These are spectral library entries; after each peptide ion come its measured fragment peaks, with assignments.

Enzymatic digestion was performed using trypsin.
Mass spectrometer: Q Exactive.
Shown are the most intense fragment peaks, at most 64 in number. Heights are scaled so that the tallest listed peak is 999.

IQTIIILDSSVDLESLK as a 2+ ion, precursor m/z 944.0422
136.076=195
147.113=201 <y1>
175.119=133
177.103=279
183.150=469
200.140=133
211.144=490
213.087=180
215.140=175
228.135=135
231.098=185
241.082=397
242.150=308 <b2>
243.135=136
251.106=542
259.093=171
260.197=145 <y2>
263.104=177
298.104=188
311.172=284
312.192=304
320.125=317
325.188=454 <b3-H2O>
343.198=289 <b3>
387.004=229
387.047=163
417.179=275
438.274=196 <b4-H2O>
443.233=289
448.236=171
461.243=999
510.295=162
560.201=250
589.358=155 <y5>
611.341=334
618.342=239
727.308=300
774.404=290
798.347=347
921.497=177
934.437=725
977.515=166 <y9>
1008.530=336
1047.518=400
1092.545=260 <y10>
1129.499=716
1162.543=724
1168.566=523
1205.635=456 <y11>
1239.600=549
1260.666=140
1276.571=557
1309.614=257
1311.610=170
1318.710=290 <y12>
1319.723=291 <y12+i>
1375.639=299
1386.660=350
1424.631=490
1431.796=377 <y13>
1504.665=196
1548.186=390
1627.762=155
3093.754=175
Confidence in the match: 0.99